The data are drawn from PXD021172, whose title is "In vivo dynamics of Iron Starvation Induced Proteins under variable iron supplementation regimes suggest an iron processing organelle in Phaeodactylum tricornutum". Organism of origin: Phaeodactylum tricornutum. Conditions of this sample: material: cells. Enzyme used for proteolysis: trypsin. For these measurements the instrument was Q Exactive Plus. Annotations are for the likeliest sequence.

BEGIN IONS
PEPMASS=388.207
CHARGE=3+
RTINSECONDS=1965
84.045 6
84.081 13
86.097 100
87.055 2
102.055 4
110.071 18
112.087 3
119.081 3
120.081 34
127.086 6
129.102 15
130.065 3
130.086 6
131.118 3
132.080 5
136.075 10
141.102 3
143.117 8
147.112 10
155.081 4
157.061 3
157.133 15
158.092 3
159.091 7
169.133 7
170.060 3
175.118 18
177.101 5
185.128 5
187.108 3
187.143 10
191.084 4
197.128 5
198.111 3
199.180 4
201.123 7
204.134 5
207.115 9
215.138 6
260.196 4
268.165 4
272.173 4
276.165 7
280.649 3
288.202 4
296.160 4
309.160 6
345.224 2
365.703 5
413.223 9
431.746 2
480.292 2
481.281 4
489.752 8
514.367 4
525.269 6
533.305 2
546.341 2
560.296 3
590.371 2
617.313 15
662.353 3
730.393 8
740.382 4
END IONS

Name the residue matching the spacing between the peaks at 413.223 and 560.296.
gap=147.073; residue=phenylalanine (F); residue mass=147.068

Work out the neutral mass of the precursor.
From (m/z − 1.00728) × 3 we get 1161.599 Da.

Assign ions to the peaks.
175.118 (y(1)+), 276.165 (y(2)+), 413.223 (y(3)+), 207.115 (y(3)++), 560.296 (y(4)+), 280.649 (y(4)++), 617.313 (y(5)+), 309.160 (y(5)++), 730.393 (y(6)+), 365.703 (y(6)++), 158.092 (y(1)-NH3+), 198.111 (y(3)-H2O++), 155.081 (b(2)-CH4SO+), 191.084 (a(2)+), 187.143 (internal TL-CO), 197.128 (internal TL-H2O), 215.138 (internal TL), 86.097 (imm L/I), 110.071 (imm H), 112.087 (imm R-NH3), 120.081 (imm F)

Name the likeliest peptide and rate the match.
M[Oxidation]ATLLGFHTR
Confidence: very high